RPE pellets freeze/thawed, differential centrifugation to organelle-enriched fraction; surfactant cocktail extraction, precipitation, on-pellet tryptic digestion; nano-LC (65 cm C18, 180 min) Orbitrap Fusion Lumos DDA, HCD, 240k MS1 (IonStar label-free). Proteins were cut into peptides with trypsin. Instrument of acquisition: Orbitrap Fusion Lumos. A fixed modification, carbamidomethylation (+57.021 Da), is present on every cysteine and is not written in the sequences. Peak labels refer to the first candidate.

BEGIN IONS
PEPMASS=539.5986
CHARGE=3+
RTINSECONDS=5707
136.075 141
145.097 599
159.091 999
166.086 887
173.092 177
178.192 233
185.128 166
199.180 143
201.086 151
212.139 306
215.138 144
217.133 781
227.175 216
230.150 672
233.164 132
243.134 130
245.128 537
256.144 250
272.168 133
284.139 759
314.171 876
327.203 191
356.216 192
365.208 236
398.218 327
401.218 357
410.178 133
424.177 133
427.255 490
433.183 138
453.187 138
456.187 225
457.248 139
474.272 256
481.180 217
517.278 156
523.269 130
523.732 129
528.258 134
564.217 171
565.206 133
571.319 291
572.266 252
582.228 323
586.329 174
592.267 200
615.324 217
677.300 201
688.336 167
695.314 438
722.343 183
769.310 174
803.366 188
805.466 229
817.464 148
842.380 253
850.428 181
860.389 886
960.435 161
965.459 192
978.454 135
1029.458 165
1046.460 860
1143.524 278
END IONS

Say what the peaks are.
166.086: y1 +F
517.278: y4 +HTL
688.336: y6 +GN
803.366: y7 +D
860.389: y8 +G
1046.460: y9 +W
523.732: y9++
1143.524: y10 +P
572.266: y10++
230.150: b2 +TK
327.203: b3 +P
474.272: b4 +F
571.319: b5 +P
842.380: y8-H2O
1029.458: y9-NH3
212.139: b2-H2O
457.248: b4-NH3
410.178: GNHT internal
456.187: PWGD internal
528.258: PFPW internal
159.091: imm(W)

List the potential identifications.
TKPFPWGDGNHTLF [99%]

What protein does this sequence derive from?
Cytochrome c oxidase subunit 6A1, mitochondrial (COX6A1, P12074), residues 81 to 94.